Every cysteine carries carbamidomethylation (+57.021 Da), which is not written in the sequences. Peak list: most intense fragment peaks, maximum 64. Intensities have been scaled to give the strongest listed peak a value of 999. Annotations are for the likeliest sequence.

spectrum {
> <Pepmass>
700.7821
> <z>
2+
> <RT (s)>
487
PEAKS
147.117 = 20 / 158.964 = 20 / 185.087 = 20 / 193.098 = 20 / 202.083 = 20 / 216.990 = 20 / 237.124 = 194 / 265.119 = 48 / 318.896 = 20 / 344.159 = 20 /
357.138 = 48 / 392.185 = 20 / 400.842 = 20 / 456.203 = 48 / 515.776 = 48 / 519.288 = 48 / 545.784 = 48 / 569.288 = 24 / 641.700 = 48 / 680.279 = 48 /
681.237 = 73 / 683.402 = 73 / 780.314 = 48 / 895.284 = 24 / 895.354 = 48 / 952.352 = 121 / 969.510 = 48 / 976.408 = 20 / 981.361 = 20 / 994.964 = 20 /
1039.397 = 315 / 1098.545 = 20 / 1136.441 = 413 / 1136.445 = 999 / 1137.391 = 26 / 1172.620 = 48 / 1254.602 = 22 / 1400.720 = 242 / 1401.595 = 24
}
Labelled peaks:
a2	237.124
b2	265.119
b3-H2O	344.159
y5	681.237
y6	780.314
y7	895.354
y8	952.352
y9	1039.397
y10	1136.445
Ranking:
1. YTPSGDVECCGR: 99%
Modifications: only the fixed ones
Error: -0.0 ppm
Intensity explained: 55%
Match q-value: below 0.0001
Observed mass: 1399.550 Da
Order not fixed by the main ion series: Y1-T2, E8-R12

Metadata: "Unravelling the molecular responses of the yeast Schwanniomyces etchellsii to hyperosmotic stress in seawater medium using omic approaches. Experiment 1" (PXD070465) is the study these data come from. Sample details: organism: Schwanniomyces etchellsii; strain: CECT 11406; material: yeast cells. The protein sample was treated with trypsin for digestion. Source instrument: TripleTOF 6600+.